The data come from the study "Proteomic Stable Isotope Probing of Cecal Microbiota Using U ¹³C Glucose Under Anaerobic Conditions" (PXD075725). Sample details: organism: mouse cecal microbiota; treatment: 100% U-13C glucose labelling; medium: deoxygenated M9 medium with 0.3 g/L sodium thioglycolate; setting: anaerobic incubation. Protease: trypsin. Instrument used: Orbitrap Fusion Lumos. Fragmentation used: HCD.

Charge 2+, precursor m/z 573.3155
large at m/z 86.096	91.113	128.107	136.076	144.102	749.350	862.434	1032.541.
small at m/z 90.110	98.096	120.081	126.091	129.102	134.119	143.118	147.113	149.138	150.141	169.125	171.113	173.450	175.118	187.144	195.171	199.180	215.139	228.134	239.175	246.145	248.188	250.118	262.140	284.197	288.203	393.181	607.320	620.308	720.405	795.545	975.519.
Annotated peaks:
y1+	147.11
y2+	262.14
y3+	393.18
y5+	620.31
y6+	749.35
y7+	862.43
y8+	975.52
y9+	1032.54
b2+	171.11
b3+	284.20
y1-H2O+	129.10
a2+	143.12
internal NL	228.13
imm. L/I	86.10
Likeliest peptide: IGIIENLMDK
Est. probability: 99%
PTMs: none | Formula: C50H88N12O16S | Calculated monoisotopic mass: 1144.6162 Da | Backbone bonds with an ion: 8 of 9 | Neutral mass: 1144.616 Da